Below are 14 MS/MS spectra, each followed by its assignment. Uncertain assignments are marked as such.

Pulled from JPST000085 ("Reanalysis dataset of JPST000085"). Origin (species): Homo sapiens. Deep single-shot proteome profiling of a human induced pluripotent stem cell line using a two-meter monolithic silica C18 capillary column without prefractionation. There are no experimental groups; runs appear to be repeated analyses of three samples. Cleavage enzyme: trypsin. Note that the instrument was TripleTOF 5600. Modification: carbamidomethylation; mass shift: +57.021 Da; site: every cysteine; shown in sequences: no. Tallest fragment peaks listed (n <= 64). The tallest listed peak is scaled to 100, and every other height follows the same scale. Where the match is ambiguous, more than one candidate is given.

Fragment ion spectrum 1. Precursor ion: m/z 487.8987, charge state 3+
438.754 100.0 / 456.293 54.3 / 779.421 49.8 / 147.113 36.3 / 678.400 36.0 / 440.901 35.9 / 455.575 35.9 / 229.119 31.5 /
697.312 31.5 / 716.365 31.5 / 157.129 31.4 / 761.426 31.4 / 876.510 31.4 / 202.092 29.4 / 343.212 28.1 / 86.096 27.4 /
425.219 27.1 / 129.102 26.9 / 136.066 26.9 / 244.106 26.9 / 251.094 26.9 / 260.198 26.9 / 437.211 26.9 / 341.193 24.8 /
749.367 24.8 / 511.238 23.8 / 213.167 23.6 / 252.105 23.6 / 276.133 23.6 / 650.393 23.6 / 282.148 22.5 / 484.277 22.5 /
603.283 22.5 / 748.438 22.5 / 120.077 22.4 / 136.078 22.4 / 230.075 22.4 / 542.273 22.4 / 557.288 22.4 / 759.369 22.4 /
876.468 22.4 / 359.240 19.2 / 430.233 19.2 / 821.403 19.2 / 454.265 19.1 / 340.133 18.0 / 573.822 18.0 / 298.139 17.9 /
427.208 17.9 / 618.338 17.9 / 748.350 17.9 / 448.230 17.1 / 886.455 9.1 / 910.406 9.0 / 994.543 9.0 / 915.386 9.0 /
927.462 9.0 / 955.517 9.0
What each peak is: none
Peptide candidates: no peptide assigned
Observed mass: 1460.674 Da

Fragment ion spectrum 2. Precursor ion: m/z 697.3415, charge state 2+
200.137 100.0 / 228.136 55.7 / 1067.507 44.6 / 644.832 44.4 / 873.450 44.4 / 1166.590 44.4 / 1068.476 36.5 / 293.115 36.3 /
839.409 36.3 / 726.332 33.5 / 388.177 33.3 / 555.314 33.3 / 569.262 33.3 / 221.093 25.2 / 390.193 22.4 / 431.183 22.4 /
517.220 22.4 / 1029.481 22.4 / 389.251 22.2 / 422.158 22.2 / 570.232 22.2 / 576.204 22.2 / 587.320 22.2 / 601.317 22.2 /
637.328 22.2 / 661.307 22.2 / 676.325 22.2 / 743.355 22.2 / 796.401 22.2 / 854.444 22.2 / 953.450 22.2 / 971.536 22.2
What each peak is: a2 at 200.137 | b2 at 228.136 | y9 at 1067.507 | y10 at 1166.590 | y7 at 839.409 | y8 at 953.450
Peptide candidates:
* NIVNNYSEAEIK	75%
* none of these	25%
Observed mass: 1392.668 Da

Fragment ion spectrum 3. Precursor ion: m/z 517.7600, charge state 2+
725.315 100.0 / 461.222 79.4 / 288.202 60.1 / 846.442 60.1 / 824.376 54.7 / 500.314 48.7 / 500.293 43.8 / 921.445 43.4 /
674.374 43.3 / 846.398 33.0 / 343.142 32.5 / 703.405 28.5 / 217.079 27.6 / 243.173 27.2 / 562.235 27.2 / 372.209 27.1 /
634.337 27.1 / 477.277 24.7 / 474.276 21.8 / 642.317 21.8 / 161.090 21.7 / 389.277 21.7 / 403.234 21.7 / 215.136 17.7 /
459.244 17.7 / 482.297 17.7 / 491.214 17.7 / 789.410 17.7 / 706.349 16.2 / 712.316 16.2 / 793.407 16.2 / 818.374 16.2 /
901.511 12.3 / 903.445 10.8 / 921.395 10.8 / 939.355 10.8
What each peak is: y2 at 288.202 | y8 at 846.442 | y6 at 674.374 | a2 at 161.090 | y3 at 403.234 | y7 at 789.410
Peptide candidates:
* STGDGTLDIR	90%
Calculated mass: 1033.5040 Da | Share of listed intensity explained: 21% | Organism: Homo sapiens | Observed mass: 1033.505 Da | Residues whose order the peaks leave open: S1-T2, G5-L7, I9-R10

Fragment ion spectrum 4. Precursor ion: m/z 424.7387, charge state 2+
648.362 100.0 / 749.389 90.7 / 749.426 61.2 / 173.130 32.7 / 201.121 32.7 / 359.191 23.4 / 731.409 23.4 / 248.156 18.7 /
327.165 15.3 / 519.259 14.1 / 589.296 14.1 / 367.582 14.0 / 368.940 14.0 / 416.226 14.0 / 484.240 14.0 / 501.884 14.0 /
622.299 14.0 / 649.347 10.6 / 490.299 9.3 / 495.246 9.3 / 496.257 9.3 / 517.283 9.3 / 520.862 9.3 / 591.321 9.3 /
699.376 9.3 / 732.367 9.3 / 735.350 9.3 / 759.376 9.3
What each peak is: y6 at 648.362 | y7 at 749.389 | a2 at 173.130 | b2 at 201.121 | b4 at 359.191 | y2 at 248.156 | p-17^2+ at 416.226 | y5 at 591.321 | y7-17 at 732.367
Peptide candidates:
* VTGTLETK	50%
* none of these	50%
Observed mass: 847.463 Da

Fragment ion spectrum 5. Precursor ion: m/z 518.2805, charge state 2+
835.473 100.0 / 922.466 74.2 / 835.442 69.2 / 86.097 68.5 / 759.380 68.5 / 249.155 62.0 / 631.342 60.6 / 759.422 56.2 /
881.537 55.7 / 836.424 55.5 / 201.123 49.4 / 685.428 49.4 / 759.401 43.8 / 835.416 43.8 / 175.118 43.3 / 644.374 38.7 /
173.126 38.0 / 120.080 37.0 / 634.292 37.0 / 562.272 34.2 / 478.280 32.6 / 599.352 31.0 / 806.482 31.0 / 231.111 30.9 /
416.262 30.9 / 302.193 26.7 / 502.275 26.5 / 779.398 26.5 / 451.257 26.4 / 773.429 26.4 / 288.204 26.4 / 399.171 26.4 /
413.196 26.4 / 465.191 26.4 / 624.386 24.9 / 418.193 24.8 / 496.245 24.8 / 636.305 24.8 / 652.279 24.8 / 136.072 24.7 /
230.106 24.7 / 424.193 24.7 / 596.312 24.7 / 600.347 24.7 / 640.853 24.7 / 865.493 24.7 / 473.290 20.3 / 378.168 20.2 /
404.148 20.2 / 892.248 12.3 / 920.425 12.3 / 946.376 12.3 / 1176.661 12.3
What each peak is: y7 at 835.442 | immonium L/I at 86.097 | y5 at 631.342 | b2 at 201.123 | y1 at 175.118 | a2 at 173.126 | immonium F at 120.080 | y3 at 416.262 | y2 at 288.204
Peptide candidates:
* SLGFNTQIR	80%
* none of these	20%
Observed mass: 1034.546 Da

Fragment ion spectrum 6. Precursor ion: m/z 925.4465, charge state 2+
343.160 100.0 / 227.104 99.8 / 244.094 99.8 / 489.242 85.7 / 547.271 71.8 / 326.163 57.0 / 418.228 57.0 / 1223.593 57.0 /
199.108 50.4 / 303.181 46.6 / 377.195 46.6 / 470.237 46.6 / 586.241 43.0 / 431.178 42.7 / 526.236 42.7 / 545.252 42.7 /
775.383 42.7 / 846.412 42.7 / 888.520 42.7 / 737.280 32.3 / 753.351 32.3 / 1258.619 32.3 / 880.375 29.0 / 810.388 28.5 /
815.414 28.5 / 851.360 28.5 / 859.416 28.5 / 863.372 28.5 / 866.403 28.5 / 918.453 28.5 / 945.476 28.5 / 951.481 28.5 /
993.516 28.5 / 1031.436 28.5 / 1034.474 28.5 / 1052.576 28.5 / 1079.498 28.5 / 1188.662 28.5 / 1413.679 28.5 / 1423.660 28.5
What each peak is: none
Peptide candidates: no reliable match
Observed mass: 1848.878 Da

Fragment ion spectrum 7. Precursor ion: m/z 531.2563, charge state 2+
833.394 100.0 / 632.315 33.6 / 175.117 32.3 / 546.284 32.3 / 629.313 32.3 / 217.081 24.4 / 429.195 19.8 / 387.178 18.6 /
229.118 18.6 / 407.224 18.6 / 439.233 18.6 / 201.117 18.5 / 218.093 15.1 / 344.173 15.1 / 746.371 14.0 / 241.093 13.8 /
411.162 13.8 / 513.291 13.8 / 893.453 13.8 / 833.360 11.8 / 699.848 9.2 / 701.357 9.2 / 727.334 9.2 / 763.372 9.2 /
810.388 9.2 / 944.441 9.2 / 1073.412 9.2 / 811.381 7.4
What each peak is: y7 at 833.394 | y1 at 175.117 | y4 at 546.284 | b6 at 629.313 | internal ES at 217.081 | b2 at 229.118 | y6 at 746.371 | y8-18 at 944.441
Peptide candidates:
* VESAEIEER	85%
* none of these	15%
Calculated mass: 1060.5037 Da | Share of listed intensity explained: 48% | Organism: Homo sapiens | Observed mass: 1060.498 Da | Residues whose order the peaks leave open: V1-E2, A4-E5

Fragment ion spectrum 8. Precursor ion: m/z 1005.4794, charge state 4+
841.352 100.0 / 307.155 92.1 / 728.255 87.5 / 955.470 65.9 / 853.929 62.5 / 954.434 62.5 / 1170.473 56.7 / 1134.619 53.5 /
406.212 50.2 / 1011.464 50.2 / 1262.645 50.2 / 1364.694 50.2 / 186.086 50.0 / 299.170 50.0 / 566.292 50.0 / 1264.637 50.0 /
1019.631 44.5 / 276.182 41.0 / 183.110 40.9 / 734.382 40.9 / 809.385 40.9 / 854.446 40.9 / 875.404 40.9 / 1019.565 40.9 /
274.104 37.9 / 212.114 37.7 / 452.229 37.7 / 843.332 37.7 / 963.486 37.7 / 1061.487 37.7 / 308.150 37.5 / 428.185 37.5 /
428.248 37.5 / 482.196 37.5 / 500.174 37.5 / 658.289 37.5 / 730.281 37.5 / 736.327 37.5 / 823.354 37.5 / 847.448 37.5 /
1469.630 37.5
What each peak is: none
Peptide candidates: none found
Observed mass: 4017.888 Da

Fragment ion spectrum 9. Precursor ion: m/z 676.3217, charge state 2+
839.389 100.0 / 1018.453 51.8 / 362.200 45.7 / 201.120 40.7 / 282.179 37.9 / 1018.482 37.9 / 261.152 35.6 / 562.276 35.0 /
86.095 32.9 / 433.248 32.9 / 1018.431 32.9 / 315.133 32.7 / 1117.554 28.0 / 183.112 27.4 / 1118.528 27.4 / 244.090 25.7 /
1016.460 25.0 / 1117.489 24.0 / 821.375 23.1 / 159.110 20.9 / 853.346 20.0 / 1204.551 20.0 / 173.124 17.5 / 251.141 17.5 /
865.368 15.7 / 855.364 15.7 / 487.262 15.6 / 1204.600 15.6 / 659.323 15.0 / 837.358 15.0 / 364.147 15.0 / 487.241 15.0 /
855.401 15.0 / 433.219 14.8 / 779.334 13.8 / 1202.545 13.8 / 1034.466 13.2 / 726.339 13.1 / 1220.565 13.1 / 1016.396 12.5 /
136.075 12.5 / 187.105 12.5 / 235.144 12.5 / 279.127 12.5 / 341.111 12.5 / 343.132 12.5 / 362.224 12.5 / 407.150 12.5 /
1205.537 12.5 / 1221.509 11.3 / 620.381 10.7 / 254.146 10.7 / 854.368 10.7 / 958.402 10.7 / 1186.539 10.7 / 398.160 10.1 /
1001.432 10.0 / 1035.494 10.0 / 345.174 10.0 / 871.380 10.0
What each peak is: none
Peptide candidates: unidentified
Observed mass: 1350.629 Da

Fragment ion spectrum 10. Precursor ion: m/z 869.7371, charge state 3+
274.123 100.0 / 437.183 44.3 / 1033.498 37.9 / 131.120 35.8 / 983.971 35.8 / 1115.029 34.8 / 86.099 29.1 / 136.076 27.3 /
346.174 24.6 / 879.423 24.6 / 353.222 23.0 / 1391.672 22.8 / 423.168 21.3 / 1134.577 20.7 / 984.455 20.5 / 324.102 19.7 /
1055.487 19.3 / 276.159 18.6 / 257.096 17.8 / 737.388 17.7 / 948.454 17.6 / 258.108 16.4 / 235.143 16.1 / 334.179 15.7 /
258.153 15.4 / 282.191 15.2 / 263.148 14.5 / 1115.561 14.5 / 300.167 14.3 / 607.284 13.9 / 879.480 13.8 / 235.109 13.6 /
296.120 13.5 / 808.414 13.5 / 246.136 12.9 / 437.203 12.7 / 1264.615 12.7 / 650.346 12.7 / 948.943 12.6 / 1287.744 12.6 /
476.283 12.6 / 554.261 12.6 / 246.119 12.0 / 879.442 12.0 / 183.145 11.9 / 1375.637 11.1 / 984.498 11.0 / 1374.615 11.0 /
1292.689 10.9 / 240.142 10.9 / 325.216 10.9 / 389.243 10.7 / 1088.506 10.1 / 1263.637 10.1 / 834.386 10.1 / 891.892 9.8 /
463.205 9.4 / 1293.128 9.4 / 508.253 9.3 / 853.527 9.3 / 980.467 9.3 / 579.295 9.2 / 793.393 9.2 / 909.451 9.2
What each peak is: none
Peptide candidates: unknown
Observed mass: 2606.189 Da

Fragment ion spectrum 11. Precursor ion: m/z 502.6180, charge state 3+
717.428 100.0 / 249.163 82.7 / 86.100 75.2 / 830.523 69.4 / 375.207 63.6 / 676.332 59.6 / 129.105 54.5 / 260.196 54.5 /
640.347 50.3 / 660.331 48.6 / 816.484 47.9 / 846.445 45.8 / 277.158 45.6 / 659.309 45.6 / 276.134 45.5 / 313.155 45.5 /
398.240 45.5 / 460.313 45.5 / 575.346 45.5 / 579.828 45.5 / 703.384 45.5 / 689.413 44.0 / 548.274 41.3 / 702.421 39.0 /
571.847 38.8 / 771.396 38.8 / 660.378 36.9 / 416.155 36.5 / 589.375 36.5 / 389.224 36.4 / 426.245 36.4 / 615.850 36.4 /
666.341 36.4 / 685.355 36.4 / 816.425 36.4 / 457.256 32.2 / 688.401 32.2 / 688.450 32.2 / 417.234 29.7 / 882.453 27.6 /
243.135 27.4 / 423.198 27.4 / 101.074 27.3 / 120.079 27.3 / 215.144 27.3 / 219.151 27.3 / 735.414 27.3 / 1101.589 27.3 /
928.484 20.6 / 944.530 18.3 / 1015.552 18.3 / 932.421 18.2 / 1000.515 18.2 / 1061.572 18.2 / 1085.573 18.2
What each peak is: none
Peptide candidates: no peptide assigned
Observed mass: 1504.832 Da

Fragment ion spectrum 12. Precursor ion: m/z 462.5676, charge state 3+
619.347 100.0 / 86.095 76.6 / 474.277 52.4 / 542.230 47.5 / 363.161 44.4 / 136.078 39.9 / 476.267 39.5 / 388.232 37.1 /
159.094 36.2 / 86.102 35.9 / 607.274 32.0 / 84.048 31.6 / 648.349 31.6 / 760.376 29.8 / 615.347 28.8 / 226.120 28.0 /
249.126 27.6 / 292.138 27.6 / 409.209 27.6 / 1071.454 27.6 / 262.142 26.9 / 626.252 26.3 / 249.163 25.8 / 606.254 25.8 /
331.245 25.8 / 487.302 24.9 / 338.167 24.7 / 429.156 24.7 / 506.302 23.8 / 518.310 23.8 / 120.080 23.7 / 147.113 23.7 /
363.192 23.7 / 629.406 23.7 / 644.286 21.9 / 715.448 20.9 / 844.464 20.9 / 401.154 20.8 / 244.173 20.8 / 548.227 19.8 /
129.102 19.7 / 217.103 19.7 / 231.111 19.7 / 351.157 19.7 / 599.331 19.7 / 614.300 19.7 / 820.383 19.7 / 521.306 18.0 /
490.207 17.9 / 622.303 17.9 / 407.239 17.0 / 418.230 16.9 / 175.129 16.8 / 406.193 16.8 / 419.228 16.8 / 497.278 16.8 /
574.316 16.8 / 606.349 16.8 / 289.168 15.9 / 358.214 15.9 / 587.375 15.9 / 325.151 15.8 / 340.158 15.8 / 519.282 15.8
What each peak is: none
Peptide candidates: unassigned
Observed mass: 1384.681 Da

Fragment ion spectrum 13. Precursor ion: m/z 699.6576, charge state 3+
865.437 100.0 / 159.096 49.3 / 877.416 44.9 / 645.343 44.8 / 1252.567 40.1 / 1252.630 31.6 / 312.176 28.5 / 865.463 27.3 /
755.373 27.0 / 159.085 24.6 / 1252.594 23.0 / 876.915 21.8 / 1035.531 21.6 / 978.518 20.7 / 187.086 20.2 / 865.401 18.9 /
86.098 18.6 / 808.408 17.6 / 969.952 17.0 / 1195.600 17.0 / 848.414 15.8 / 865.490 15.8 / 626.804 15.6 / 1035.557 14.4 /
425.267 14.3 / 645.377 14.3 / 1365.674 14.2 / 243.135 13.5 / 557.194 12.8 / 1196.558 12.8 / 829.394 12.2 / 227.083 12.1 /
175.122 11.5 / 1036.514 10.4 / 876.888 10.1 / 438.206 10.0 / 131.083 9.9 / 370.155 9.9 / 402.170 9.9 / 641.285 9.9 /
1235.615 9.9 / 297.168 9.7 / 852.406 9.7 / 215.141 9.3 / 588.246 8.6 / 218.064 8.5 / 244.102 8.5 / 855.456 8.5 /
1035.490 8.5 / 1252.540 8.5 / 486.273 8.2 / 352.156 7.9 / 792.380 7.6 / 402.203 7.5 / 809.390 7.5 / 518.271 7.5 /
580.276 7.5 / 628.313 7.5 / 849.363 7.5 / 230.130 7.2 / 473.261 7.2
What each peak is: y9 at 1035.531 | y8 at 978.518 | immonium L/I at 86.098 | y3 at 425.267 | y1 at 175.122 | y9^2+ at 518.271
Peptide candidates:
* REEQTDTSDGESVTHHIR	50%
* none of these	50%
Observed mass: 2095.951 Da

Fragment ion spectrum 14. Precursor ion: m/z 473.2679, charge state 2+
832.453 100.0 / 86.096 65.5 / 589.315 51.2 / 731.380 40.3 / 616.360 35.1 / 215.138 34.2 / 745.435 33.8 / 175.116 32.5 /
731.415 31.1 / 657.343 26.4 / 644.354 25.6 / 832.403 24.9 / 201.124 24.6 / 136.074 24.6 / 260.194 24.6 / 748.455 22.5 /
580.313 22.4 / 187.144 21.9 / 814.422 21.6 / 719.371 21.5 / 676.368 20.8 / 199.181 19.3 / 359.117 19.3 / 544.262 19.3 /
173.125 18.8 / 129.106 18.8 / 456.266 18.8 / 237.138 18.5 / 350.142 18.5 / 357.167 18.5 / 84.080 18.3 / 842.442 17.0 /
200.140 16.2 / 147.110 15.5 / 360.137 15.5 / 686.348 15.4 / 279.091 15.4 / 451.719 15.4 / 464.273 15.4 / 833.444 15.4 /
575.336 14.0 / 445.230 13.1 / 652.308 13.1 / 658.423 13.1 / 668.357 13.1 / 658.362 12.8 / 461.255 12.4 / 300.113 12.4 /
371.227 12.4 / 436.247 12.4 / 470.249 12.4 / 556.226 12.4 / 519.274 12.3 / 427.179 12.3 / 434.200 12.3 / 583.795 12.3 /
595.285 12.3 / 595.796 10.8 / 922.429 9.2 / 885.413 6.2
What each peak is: y7 at 832.453 | immonium L/I at 86.096 | y6 at 731.380 | y5 at 616.360 | b2 at 215.138 | y2 at 260.194 | a2 at 187.144 | y7-18 at 814.422 | internal DDQ at 359.117 | immonium K-17 at 84.080 | y1 at 147.110 | b6 at 686.348 | b5-17 at 556.226 | b4-18 at 427.179
Peptide candidates:
* LTDDQLIK	50%
* none of these	50%
Observed mass: 944.521 Da